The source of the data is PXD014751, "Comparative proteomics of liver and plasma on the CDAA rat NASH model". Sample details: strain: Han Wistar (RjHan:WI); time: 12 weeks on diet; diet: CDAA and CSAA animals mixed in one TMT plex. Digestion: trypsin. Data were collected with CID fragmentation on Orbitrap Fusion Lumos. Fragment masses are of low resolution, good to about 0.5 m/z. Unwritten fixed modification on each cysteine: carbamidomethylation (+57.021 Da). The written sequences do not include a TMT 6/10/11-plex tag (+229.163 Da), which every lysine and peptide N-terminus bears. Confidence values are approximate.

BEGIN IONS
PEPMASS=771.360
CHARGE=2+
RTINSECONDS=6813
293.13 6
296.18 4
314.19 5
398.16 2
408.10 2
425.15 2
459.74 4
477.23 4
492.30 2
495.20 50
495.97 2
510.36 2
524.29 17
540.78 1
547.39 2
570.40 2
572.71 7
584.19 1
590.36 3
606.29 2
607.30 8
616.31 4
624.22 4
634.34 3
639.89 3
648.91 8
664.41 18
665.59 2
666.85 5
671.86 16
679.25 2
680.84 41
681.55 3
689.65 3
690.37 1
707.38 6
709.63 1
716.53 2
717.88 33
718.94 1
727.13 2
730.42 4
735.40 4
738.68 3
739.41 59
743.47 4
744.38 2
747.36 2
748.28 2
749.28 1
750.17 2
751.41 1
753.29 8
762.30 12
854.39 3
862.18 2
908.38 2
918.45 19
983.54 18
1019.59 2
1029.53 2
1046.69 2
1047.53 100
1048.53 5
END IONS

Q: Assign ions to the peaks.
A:
495.20: y4
624.22: y5
547.39: b3
634.34: b4
918.45: b6
1047.53: b7
524.29: b7²⁺
680.84: b10²⁺
293.13: y2-H2O
477.23: y4-H2O
616.31: b4-H2O
671.86: b10-H2O²⁺
743.47: a5
1019.59: a7
607.30: y10²⁺ or b9-H2O²⁺
762.30: prec-H2O²⁺
1048.53: b7+i

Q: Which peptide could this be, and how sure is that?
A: VAM[Oxidation]SHFEPSEY
Chance of being right: 0.99

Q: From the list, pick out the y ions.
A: y4 and y5.